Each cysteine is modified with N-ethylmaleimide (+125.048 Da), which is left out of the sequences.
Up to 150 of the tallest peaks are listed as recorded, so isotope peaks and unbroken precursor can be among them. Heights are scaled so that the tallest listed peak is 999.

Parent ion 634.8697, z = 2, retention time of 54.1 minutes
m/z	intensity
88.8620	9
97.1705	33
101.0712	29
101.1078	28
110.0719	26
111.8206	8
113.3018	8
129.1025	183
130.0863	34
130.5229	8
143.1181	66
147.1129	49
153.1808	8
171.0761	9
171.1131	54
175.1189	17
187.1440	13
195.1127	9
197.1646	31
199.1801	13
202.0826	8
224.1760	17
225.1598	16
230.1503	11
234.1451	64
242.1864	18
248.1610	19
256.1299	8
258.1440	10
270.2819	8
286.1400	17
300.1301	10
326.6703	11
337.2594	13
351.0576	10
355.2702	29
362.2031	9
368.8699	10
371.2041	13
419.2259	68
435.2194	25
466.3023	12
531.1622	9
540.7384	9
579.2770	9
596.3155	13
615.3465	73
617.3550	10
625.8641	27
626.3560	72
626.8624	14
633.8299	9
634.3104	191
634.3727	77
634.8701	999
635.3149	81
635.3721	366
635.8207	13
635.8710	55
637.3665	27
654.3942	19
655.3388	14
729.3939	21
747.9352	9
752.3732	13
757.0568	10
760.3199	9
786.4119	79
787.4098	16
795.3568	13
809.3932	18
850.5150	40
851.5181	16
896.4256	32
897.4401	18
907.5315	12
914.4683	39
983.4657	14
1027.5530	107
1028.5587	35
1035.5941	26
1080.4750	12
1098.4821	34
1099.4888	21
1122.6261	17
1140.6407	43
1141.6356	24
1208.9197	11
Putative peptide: KLLQGNPVGQSK [high, 99%]
Modified residues: none
Mass error: +0.0 ppm
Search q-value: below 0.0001
From protein: LD15904p (pzg, Q9VP57)
Organism: Drosophila melanogaster
Precursor neutral mass: 1267.725 Da
Residues the ladder does not order: P7-V8
Peak identities:
imm Q	101.07
a1	101.11
y1-H2O	129.10
y1-NH3	130.09
y1	147.11
b2-H2O	224.18
b2-NH3	225.16
y2	234.15
b2	242.19
int QGN	300.13
b3-H2O	337.26
b3	355.27
y3	362.20
y4	419.23
b4-NH3	466.30
y6	615.35
p-H2O++	625.86
p-NH3++	626.36
p-NH3++ isotope	626.86
p++	634.87
p++ isotope	635.37
p++ 2nd isotope	635.87
b6-NH3	637.37
b6	654.39
y7	729.39
y8	786.41
y8 isotope	787.41
b8	850.52
b8 isotope	851.52
y9-NH3	897.44
b9	907.53
y9	914.47
y10	1027.55
y10 isotope	1028.56
b10	1035.59
b11	1122.63
y11	1140.64
y11 isotope	1141.64

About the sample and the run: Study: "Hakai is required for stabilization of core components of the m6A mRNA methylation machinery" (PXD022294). Organism: Drosophila melanogaster. The sample: strain: S2R+; material: cells; genotype: control knockdown (lacZ dsRNA). Digestion protease: trypsin. Precursors were fragmented using HCD; instrument: Q Exactive Plus.